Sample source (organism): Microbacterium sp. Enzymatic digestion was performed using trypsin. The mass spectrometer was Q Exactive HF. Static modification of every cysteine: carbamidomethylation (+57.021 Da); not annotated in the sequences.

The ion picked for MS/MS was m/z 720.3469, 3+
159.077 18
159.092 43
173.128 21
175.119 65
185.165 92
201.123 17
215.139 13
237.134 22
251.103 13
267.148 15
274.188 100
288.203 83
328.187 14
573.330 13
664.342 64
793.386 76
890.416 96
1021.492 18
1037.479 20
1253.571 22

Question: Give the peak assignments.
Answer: 159.092 (imm W); 175.119 (y1); 274.188 (y2); 664.342 (y5); 793.386 (y6); 890.416 (b7); 1021.492 (y8); 1037.479 (b8); 1253.571 (b10)

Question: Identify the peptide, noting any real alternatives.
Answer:
1. RLM[+15.9949]TEWGFTDLEFQDVR	near certain, 99%